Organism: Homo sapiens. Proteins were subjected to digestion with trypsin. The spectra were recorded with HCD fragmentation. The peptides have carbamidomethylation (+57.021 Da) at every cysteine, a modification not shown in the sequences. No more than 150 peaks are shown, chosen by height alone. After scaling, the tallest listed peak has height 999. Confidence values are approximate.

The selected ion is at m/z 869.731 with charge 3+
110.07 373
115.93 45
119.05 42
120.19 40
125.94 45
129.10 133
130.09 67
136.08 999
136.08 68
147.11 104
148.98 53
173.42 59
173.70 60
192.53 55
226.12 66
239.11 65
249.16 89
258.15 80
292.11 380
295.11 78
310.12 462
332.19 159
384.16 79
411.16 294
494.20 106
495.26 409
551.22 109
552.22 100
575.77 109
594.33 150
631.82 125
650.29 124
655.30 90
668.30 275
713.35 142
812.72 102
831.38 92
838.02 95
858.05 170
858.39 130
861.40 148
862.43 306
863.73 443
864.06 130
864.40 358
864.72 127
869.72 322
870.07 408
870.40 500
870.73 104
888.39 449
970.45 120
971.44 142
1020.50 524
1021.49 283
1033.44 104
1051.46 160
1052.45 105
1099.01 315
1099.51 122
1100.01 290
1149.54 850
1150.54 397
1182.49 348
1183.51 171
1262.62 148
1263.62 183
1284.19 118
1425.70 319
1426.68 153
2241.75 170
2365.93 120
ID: GDHTTGVGYYMYIEASHMVYGQK [99%]
Modified residues: none
Calculated monoisotopic mass: 2606.1570 Da
Bonds covered: 14 of 22
Protein: MAM domain-containing protein 2 (MAMDC2, Q7Z304)
Location: 544-566
Protein's organism: Homo sapiens
Precursor neutral mass: 2606.171 Da
Identified fragments: 110.07 = imm. H | 129.10 = y1-H2O | 130.09 = y1-NH3 | 136.08 = imm. Y | 147.11 = y1 | 239.11 = internal HT | 258.15 = y2-NH3 | 292.11 = b3-H2O | 295.11 = internal YM | 310.12 = b3 | 332.19 = y3 | 384.16 = internal GYY | 411.16 = b4 | 494.20 = b5-H2O | 495.26 = y4 | 551.22 = b6-H2O | 594.33 = y5 | 631.82 = y11²⁺ | 650.29 = b7-H2O | 668.30 = b7 | 713.35 = y12²⁺ | 862.43 = y7 | 863.73 = prec-H2O³⁺ | 864.06 = prec-H2O³⁺ 13C | 864.40 = prec-H2O³⁺ 13C2 | 888.39 = b9 | 970.45 = y16²⁺ | 1020.50 = y9 | 1033.44 = b10-H2O | 1051.46 = b10 | 1099.01 = y19²⁺ | 1099.51 = y19²⁺ 13C | 1100.01 = y19²⁺ 13C2 | 1149.54 = y10 | 1150.54 = y10 13C | 1182.49 = b11 | 1183.51 = b11 13C | 1262.62 = y11 | 1425.70 = y12